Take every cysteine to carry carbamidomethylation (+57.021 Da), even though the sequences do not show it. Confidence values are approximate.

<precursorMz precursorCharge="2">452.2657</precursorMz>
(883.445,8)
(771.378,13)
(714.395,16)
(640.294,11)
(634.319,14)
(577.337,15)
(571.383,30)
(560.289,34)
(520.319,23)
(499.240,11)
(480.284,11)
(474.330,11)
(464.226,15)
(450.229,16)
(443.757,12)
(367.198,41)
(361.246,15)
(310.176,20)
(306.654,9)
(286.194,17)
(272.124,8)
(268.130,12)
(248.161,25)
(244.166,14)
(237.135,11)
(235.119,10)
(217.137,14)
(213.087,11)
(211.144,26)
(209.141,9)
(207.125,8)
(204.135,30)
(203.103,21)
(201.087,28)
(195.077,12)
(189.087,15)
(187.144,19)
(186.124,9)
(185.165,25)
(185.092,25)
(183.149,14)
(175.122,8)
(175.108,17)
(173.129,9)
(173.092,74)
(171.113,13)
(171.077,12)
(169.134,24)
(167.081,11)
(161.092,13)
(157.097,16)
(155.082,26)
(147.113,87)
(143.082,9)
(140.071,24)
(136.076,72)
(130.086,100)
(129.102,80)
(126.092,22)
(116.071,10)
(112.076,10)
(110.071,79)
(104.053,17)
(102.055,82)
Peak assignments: a1 (102.055) | y1-H2O (129.102) | y1-NH3 (130.086) | y1 (147.113) | a2 (203.103) | b2-H2O (213.087) | y2 (248.161) | y5(2+) (286.194) | y3 (361.246) | y4 (474.330) | y5 (571.383)
Assignment: ETTPLITK via the M+1 peak, probability 0.85
Molecular formula: C40H71N9O14
Explained intensity: 32%
Order not fixed by the main ion series: E1-T3

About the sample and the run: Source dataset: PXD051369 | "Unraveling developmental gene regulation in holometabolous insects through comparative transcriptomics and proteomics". The material is from Bombyx mori. Conditions of this sample: material: whole animal; time: egg, freshly laid (white); stage: egg. The proteins underwent trypsin digestion. Spectra were recorded on Orbitrap Exploris 480 using HCD fragmentation.